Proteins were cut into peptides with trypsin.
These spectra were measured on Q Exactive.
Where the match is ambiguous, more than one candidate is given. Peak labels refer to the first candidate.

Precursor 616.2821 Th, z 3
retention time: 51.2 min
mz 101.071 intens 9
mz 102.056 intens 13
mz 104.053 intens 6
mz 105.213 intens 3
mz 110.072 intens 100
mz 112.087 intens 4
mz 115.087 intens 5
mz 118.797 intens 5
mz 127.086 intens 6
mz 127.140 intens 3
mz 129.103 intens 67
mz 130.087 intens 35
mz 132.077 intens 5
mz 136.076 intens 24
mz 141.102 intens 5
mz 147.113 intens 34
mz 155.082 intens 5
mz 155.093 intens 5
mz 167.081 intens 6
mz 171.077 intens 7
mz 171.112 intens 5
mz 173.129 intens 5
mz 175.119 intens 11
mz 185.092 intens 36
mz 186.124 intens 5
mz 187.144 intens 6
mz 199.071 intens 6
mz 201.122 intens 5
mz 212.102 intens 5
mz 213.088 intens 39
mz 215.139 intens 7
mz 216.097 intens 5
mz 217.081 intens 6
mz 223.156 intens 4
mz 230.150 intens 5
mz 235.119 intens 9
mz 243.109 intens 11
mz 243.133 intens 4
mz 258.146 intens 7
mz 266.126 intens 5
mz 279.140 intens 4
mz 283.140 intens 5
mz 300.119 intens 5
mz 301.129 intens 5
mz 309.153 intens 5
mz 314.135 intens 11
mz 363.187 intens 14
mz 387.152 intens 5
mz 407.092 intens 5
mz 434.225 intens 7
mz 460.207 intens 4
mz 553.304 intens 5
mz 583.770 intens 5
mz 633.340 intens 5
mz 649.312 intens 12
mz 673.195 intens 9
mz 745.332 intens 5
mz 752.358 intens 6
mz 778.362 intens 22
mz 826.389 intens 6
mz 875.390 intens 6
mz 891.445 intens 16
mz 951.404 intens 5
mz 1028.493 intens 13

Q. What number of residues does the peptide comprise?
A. 17 residues long.

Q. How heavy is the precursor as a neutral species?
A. Neutral mass: 1845.824 Da; formula: (m/z − 1.00728) × 3.

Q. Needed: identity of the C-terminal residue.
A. K, that is, lysine.

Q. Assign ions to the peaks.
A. 147.113 y1 +K; 363.187 y3 +SE; 434.225 y4 +A; 649.312 y6 +SQ; 778.362 y7 +E; 891.445 y8 +I; 1028.493 y9 +H; 875.390 y16(2+); 213.088 b2 +PD; 314.135 b3 +T; 129.103 y1-H2O; 130.087 y1-NH3; 258.146 y2-H2O; 185.092 a2; 199.071 DT-H2O internal; 215.139 IE-CO internal; 216.097 SQ internal; 217.081 DT internal; 243.133 IE internal; 101.071 Imm-Q; 102.056 Imm-E; 110.072 Imm-H

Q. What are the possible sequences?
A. PDTTSSTEHIESQASEK
Probability correct: 0.99

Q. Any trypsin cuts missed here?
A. None present.

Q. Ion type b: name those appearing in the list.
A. b2 and b3.

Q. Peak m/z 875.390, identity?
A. The signal at m/z 875.390 corresponds to y16(2+), namely the last 16 residues (DTTSSTEHIESQASEK), charge 2+.

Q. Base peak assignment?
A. The ion at m/z 110.072 is Imm-H, corresponding to the immonium ion of histidine.